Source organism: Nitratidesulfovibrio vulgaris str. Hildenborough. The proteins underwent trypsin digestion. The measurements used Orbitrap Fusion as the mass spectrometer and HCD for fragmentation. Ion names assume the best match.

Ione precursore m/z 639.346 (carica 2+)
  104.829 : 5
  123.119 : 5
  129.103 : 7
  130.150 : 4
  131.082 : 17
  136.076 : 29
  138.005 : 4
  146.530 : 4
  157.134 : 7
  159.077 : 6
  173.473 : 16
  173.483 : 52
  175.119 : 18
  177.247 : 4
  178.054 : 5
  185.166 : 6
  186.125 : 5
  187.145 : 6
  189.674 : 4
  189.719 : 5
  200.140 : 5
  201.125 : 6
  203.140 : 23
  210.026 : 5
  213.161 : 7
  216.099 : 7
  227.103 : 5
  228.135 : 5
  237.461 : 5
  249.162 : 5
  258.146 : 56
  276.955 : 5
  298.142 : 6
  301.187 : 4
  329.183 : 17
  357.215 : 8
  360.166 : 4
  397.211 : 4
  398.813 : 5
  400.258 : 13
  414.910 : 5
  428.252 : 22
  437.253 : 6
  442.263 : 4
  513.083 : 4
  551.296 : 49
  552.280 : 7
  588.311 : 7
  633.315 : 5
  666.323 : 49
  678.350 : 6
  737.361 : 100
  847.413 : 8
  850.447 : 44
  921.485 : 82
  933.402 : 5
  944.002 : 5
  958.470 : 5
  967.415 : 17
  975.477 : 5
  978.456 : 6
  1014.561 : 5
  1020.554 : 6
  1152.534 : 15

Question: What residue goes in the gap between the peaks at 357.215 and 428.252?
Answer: gap=71.037; residue=alanine (A); residue mass=71.037

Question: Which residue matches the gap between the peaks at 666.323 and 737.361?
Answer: The match is alanine (A): gap 71.038, residue mass 71.037.

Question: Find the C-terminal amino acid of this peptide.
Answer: Arginine, i.e. R.

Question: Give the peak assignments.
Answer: 175.119: y1 +R, 551.296: y5, 666.323: y6 +N[Deamidated], 737.361: y7 +A, 850.447: y8 +I, 921.485: y9 +A, 1020.554: y10 +V, 258.146: b3 +SGL, 357.215: b4 +V, 428.252: b5 +A, 400.258: a5, 131.082: int. GT-CO, 159.077: int. GT, 185.166: int. LV-CO, 213.161: int. LV

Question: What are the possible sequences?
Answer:
1. SGLVAIAN[Deamidated]GTAFR 0.98

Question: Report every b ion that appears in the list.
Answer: b3, b4 and b5.

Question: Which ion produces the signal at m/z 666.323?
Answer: The signal at m/z 666.323 corresponds to y6, namely the last 6 residues (NGTAFR), charge 1+.

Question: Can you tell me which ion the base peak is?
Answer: m/z: 737.361 | Ion: y7 | Description: the last 7 residues (ANGTAFR), charge 1+

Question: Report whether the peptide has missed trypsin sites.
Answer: Zero.